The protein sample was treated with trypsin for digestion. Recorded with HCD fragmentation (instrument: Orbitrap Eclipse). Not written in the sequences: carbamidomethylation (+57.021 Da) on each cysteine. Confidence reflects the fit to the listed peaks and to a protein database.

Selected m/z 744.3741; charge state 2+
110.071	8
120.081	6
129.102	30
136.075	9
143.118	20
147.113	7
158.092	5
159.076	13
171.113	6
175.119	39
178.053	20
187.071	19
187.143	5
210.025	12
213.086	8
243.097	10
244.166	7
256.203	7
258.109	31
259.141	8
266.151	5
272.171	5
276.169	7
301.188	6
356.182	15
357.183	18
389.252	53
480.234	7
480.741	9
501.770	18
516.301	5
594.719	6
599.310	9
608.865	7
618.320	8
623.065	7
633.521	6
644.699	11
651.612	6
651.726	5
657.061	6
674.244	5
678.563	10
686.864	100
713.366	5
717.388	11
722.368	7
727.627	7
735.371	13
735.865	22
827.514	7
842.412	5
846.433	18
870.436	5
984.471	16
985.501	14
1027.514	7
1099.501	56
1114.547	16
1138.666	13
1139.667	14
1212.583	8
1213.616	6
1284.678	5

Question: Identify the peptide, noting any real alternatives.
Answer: DAAVEREVNDLTR
Conf.: almost certain, 99%
Other possibilities: none close

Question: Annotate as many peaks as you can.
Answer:
y1 175.119
y2 276.169
y3 389.252
y5 618.320
y6 717.388
y7 846.433
y8(2+) 501.770
y12(2+) 686.864
b2 187.071
b3 258.109
b8 870.436
b9 984.471
b10 1099.501
b11 1212.583
y1-NH3 158.092
y2-NH3 259.141
y8-NH3 985.501
y9-NH3 1114.547
y10-NH3 1213.616
a2 159.076
prec-H2O(2+) 735.371
prec-NH3(2+) 735.865
int(AV-CO) 143.118
int(AV) 171.113